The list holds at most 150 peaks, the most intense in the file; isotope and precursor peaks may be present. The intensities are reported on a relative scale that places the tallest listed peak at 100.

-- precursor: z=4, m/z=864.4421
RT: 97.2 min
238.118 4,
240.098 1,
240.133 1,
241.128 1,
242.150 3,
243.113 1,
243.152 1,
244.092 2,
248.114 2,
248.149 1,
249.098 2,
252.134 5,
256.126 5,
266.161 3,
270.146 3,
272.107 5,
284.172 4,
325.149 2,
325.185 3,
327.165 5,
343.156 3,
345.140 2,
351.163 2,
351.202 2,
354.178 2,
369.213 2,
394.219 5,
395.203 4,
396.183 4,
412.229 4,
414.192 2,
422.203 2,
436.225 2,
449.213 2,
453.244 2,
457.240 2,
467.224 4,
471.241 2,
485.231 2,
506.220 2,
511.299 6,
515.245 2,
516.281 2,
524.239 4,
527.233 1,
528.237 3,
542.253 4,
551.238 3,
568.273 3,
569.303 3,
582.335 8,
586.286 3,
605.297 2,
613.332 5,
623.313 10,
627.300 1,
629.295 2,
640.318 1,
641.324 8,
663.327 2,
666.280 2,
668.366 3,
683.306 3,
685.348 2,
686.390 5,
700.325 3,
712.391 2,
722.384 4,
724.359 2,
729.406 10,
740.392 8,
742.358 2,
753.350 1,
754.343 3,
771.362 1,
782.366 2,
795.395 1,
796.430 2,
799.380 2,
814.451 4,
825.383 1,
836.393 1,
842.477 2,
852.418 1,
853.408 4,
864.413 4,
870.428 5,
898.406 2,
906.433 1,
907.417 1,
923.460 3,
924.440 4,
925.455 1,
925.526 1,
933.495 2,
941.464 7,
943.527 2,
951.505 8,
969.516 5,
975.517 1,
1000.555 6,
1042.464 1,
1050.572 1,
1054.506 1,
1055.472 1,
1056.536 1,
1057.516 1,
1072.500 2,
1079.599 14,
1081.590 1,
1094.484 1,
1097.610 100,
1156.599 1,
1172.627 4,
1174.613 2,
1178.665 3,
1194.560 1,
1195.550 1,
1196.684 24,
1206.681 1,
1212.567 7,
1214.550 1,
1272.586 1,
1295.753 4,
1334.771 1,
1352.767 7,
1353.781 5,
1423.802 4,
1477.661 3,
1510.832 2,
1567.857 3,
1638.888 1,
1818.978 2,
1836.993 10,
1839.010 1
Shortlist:
* AVATNEVNAAMGTICATPTAGSAGVVPGTLFAVQHK: very high
Precursor error: +0.2 ppm
Matched intensity: 65%
Bond coverage: 27 of 35
Protein match: L-serine dehydratase (sdaAA, A0A0B6AWW2)
Residues the ladder does not order: A1-A3, T4-N5, G12-I14, C15-A16, P18-T19, H35-K36
Fragment annotation:
mz,ion
238.118,internal-PGT-H2O
242.150,b3
243.152,b3 M+1
244.092,internal-NE
252.134,internal-ATP-H2O
256.126,internal-PGT
266.161,y2-H2O
270.146,internal-ATP
284.172,y2
325.185,b4-H2O
327.165,internal-PTAG
345.140,internal-TNE
369.213,internal-PGTL
394.219,y3-H2O
395.203,y3-NH3
412.229,y3
457.240,b5
485.231,internal-PTAGSA
511.299,y4
516.281,internal-PGTLF
568.273,b6-H2O
582.335,y5
586.286,b6
668.366,y13-NH3++
685.348,b7
729.406,y6
782.366,b8-NH3
799.380,b8
842.477,y7
852.418,b9-H2O
853.408,b9-NH3
870.428,b9
923.460,b10-H2O
924.440,b10-NH3
925.526,y8-H2O
941.464,b10
943.527,y8
969.516,y20++
1000.555,y9
1054.506,b11-H2O
1055.472,b11-NH3
1056.536,y22++
1072.500,b11
1079.599,y10-H2O
1097.610,y10
1178.665,y11-H2O
1196.684,y11
1212.567,b13-H2O
1295.753,y12
1334.771,y13-H2O
1352.767,y13
1353.781,y13 M+1
1423.802,y14
1510.832,y15
1567.857,y16
1638.888,y17
1818.978,y19-H2O
1836.993,y19

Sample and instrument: Organism(s): Priestia megaterium NBRC 15308 = ATCC 14581. Sample conditions: strain: NBRC 15308 (ATCC 14581). Enzyme used for proteolysis: trypsin. Source instrument: Q Exactive.